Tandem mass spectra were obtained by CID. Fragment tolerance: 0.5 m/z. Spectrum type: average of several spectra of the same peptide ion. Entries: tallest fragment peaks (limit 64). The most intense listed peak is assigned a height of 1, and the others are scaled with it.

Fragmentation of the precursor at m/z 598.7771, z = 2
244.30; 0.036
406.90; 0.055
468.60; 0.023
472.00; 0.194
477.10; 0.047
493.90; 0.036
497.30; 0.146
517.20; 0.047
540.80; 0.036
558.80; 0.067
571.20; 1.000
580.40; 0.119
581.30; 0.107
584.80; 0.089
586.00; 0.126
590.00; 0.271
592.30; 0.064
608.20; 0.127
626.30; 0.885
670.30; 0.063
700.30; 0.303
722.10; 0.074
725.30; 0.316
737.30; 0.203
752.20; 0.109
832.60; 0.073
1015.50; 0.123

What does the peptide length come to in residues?
It contains 10 residues.

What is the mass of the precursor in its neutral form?
1195.540 Da, the result of (m/z minus 1.00728) times 2.

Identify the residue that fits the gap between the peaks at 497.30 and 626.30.
A gap of 129.00 fits glutamate (E), residue mass 129.04.

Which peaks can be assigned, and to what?
497.30 y4 | 626.30 y5 +E | 725.30 y6 +V | 244.30 b2 +GW | 472.00 b4 +EV | 571.20 b5 +V | 700.30 b6 +E | 1015.50 b9 +SDL | 608.20 y5-H2O | 590.00 precursor-H2O++

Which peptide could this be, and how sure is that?
GWEVVESDLY 0.99

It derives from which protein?
NAD(P)H dehydrogenase [quinone] 1 (NQO1, P15559), residues 34 to 43.

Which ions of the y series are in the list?
y4, y5 and y6.